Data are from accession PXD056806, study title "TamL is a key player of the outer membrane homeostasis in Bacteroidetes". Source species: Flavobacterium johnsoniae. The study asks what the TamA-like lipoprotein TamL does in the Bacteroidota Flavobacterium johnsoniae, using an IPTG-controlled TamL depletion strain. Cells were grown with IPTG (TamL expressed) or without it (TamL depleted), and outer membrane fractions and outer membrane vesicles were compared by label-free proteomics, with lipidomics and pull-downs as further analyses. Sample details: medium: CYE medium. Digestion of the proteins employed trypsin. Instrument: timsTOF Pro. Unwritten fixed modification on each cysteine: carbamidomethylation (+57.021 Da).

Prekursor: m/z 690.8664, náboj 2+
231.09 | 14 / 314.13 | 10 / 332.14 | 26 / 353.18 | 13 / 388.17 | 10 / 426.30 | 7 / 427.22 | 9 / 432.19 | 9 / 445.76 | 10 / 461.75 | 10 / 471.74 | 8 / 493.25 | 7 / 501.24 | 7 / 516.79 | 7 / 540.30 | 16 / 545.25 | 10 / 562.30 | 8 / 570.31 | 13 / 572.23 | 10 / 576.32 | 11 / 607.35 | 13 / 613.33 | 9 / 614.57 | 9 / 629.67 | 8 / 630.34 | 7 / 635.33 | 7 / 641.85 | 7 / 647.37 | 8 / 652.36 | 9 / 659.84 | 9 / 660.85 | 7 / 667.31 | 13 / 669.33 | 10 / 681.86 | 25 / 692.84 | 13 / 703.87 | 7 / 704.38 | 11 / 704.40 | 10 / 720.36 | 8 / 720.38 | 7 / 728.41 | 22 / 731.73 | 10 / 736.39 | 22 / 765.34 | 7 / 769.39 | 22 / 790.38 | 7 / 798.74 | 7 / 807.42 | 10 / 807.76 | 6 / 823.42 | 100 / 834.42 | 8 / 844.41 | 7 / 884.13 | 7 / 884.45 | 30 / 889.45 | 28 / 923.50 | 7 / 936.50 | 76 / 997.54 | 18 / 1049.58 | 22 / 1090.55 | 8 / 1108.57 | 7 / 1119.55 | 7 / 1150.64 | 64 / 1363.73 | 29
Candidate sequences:
* TETLLSESYLPK (99%)
Mass error: -0.1 ppm
Bond coverage: 6 of 11
Protein: DNA-binding beta-propeller fold protein YncE (SAMN05444388_10112, A0A1M5FMB6)
Protein's organism: Flavobacterium johnsoniae
Peak annotations: 231.09 is b(2), 314.13 is b(3)-18, 332.14 is b(3), 427.22 is b(4)-18, 540.30 is b(5)-18, 607.35 is y(5), 681.86 is precursor-18(2+), 736.39 is y(6), 823.42 is y(7), 936.50 is y(8), 1049.58 is y(9), 1119.55 is b(10)-18, 1150.64 is y(10)